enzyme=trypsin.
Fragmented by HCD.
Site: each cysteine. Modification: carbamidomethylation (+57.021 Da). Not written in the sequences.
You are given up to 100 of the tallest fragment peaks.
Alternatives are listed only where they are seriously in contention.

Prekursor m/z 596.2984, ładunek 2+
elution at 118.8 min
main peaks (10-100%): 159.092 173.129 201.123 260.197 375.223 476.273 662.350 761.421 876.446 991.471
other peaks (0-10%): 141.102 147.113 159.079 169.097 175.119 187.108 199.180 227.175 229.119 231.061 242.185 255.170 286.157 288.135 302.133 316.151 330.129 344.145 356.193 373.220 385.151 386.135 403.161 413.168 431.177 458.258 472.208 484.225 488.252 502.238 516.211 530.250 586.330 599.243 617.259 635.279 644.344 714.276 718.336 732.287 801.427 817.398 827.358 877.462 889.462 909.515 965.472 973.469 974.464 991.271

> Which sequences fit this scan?
SLDDVWTDIK
P(correct): 99%

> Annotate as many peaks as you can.
147.113 = y1; 260.197 = y2; 375.223 = y3; 476.273 = y4; 662.350 = y5; 761.421 = y6; 876.446 = y7; 991.471 = y8; 201.123 = b2; 316.151 = b3; 431.177 = b4; 530.250 = b5; 242.185 = y2-H2O; 458.258 = y4-H2O; 644.344 = y5-H2O; 973.469 = y8-H2O; 413.168 = b4-H2O; 173.129 = a2; 229.119 = LD internal; 231.061 = DD internal; 286.157 = VW internal; 288.135 = WT internal; 330.129 = DDV internal; 344.145 = LDD internal; 385.151 = WTD-H2O internal; 403.161 = WTD internal; 516.211 = DDVW internal; 159.092 = imm W

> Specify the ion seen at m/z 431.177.
The identity of the m/z 431.177 peak is b4: the first 4 residues (SLDD), charge 1+.

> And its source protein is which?
D-alanyl-D-alanine carboxypeptidase (B9G79_09330, A0A1Z3N8L2, Bdellovibrio bacteriovorus), residues 161 to 170.

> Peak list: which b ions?
b2, b3, b4 and b5.

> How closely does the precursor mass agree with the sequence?
Error +0.3 ppm vs. calculated m/z 596.2982.